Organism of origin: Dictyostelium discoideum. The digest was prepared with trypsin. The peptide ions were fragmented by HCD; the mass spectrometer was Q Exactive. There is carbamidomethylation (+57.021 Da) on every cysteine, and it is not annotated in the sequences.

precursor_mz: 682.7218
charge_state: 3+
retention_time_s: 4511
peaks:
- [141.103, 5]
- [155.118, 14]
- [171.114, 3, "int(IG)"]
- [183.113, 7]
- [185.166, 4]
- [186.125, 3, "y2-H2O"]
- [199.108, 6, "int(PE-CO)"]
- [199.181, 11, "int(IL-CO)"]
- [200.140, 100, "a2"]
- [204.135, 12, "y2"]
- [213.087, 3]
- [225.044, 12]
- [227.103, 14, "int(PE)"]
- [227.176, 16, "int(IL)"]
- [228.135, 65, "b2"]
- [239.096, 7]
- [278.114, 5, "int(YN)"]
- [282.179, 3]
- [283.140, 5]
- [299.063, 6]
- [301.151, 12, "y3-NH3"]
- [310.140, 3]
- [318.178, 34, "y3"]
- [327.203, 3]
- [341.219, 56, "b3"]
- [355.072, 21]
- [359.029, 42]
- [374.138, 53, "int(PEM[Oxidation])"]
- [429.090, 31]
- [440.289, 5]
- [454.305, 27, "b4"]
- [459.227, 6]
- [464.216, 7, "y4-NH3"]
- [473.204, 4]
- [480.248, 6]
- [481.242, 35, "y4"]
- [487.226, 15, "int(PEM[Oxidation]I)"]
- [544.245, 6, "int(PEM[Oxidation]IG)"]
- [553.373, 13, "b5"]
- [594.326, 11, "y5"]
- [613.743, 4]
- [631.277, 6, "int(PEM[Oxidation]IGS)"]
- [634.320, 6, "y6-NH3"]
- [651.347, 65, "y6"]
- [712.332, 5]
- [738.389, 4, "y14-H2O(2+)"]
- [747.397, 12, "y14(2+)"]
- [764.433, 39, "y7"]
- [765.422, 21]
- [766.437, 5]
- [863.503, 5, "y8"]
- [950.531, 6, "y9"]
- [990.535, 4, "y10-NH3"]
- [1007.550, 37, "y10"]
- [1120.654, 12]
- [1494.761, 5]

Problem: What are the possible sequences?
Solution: NILIVPEM[Oxidation]IGSVIGIYNGK - very strong, 99%

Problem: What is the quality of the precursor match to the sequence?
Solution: m/z calculated: 682.7150. Resulting error: +10.0 ppm.

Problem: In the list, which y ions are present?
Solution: y2, y3, y4, y5, y6, y7, y8, y9, y10 and y14.